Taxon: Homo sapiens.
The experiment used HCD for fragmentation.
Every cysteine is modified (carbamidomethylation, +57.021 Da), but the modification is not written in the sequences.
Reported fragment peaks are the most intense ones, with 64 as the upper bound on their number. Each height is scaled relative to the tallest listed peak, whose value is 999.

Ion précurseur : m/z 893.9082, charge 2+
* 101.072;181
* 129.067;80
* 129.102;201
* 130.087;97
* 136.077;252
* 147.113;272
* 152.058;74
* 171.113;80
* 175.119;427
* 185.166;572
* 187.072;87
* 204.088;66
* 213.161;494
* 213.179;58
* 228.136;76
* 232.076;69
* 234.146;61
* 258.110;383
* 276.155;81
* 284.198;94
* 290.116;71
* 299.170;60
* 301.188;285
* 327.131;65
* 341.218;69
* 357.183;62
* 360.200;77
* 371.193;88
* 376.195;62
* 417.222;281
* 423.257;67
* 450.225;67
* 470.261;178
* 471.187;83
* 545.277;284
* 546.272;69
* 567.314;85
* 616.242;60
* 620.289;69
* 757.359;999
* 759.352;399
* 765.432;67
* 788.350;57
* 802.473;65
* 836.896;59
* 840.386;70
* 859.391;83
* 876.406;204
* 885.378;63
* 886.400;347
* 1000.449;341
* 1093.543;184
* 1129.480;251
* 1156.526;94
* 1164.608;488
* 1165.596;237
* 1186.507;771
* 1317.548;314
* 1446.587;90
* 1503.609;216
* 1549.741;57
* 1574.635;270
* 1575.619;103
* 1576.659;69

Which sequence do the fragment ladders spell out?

Precursor: m/z 893.9082; charge: 2+; neutral mass: 1785.802 Da.

y ladder from the C-terminus, baseline water + proton = 19.018:
y1 175.119: +156.101 = R
y3 360.200: +185.081 = maybe A + N, or G + Q; order not shown
y4 417.222: +57.022 = G
y5 545.277: +128.055 = Q
y7 757.359: +212.082 = maybe D + P; order not shown
y8 886.400: +129.041 = E
y9 1000.449: +114.049 = N
y10 1129.480: +129.031 = possibly E
y11 1186.507: +57.027 = G
y12 1317.548: +131.041 = M
y13 1446.587: +129.039 = E
y14 1503.609: +57.022 = G
y15 1574.635: +71.026 = A
Difference between MH+ and the last y ion: 212.17 = an open gap

We read the b series from the N-terminus, starting from a proton (1.007):
b2 213.161: +212.154 = maybe L/I + V; order not shown
b3 284.198: +71.037 = A
b4 341.218: +57.020 = G
b5 470.261: +129.043 = E

The steps fix [212.154]AGEMG[129.031]NE[212.082]QG[185.081]R, where a mass stands for residues that they leave open.

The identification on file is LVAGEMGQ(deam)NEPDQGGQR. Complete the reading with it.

212.154 = LV (calculated 212.152)
129.031 = Q(deam) (calculated 129.043)
212.082 = PD (calculated 212.080)
185.081 = GQ (calculated 185.080)
Total: 1785.795 Da calculated, 1785.802 Da from the precursor.

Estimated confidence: strong
Peak assignments: 757.359: y7 | 1186.507: y11 | 185.166: a2 | 213.161: b2 | 175.119: y1 | 258.110: AGE internal | 886.400: y8 | 1000.449: y9 | 1317.548: y12 | 545.277: y5 | 417.222: y4 | 1574.635: y15 | 1129.480: y10 | 1503.609: y14 | 101.072: imm Q | 470.261: b5 | 284.198: b3 | 1446.587: y13 | 187.072: GE internal | 171.113: VA internal | 129.067: AG internal | 360.200: y3 | 228.136: VAG internal | 341.218: b4 | 885.378: parent-NH3 2+